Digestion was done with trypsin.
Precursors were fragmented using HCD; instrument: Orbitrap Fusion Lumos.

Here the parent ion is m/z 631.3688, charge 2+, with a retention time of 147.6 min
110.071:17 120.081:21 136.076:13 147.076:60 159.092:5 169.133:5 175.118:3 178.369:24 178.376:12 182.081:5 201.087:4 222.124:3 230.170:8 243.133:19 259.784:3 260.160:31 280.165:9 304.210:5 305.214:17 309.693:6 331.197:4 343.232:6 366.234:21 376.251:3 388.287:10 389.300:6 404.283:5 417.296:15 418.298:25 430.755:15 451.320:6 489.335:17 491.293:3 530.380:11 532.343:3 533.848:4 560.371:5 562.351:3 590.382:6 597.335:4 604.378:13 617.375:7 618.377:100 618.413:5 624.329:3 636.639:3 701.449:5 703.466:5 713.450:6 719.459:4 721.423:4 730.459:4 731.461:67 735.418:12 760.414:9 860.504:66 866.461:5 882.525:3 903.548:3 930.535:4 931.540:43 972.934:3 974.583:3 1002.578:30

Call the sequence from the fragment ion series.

For precursor m/z 631.3688 and charge 2+: neutral mass 1260.723 Da.

y ions, from the C-terminus, starting at water plus a proton (19.018):
y1 147.076: +128.058 = Q
y2 260.160: +113.084 = L/I
y3 331.197: +71.037 = A
Subtract the last y ion from the whole peptide (MH+): 930.53 = a stretch of undetermined residues

From the N-terminus, the b series, with one proton (1.007) as its origin:
b1 418.298: +417.291 = L/I with the terminal +304.21
b2 489.335: +71.037 = A
b3 618.377: +129.042 = E
b4 731.461: +113.084 = L/I
b5 860.504: +129.043 = E
b6 931.540: +71.036 = A
b7 1002.578: +71.038 = A
End of the b ladder to MH+ - H2O: 241.14 = possibly L/I + Q

The spectrum matches (tmtpro)-LAELEAALQ, whose calculated mass is 1260.725 Da. Note that the steps do not separate L from I.

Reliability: near certain
Identified fragments: 618.38 (b3), 731.46 (b4), 860.50 (b5), 147.08 (y1), 931.54 (b6), 260.16 (y2), 1002.58 (b7), 418.30 (b1), 243.13 (y2-NH3), 305.21 (tag ion), 489.34 (b2), 713.45 (b4-H2O), 590.38 (a3), 703.47 (a4), 201.09 (int AE), 331.20 (y3), 903.55 (a6), 974.58 (a7)